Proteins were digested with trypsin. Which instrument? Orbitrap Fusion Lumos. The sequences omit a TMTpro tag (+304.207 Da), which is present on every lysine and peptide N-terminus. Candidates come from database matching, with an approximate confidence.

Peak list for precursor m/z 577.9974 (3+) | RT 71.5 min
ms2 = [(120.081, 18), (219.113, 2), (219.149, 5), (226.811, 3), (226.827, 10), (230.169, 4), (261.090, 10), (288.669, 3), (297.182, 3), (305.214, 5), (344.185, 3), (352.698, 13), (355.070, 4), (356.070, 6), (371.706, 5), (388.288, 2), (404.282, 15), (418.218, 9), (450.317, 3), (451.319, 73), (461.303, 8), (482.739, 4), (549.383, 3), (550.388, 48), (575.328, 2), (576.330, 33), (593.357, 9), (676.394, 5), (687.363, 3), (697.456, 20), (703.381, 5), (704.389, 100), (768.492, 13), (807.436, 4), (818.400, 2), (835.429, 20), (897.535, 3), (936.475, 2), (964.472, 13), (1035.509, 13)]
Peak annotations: 120.081: imm(F), 219.113: AF internal, 261.090: ME internal, 305.214: intact tag, 404.282: b1, 451.319: y1, 461.303: b2, 550.388: y2, 576.330: b3, 676.394: a4, 687.363: b4-NH3, 697.456: y3, 704.389: b4, 768.492: y4, 807.436: a5, 818.400: b5-NH3, 835.429: b5, 897.535: y5, 936.475: a6, 964.472: b6, 1035.509: b7
Peptide call: VGDQMEAFVK (prob. 90%)
Molecular formula: C65[13C]14H128N14[15N]4O22S
Precursor error: +10.5 ppm
Bonds covered: 9 of 9
Protein: Translation initiation factor IF-2 (infB, Q6MMS6)
Taxon: Bdellovibrio bacteriovorus
Stretches of unproven order: none